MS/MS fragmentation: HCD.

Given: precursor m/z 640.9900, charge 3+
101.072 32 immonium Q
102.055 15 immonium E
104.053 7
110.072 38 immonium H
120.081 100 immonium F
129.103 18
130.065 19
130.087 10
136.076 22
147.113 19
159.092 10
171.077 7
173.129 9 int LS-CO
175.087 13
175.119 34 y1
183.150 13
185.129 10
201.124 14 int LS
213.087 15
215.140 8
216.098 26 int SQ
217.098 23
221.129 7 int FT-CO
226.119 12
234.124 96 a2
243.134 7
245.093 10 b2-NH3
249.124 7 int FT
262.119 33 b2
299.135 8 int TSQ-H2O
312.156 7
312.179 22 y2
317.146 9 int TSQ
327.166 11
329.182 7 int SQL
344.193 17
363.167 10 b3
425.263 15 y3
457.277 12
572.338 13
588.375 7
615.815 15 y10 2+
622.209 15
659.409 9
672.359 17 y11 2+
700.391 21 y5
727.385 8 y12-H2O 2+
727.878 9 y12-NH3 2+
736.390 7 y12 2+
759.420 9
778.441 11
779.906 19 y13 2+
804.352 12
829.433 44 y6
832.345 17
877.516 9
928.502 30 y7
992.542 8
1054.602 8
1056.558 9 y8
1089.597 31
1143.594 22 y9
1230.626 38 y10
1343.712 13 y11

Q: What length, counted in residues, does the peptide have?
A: The peptide has 16 residues.

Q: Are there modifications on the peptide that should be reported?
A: No, nothing to report.

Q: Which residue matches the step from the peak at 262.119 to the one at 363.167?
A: A difference of 101.048 is observed; it matches threonine (T), residue mass 101.048.

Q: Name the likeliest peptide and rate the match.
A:
#1 NFTSQLSSQVEQFLHR, 99%

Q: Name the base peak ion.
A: Ion immonium F is the peak at m/z 120.081: the immonium ion of phenylalanine.

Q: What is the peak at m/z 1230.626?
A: That peak, m/z 1230.626, is y10: the last 10 residues (SSQVEQFLHR), charge 1+.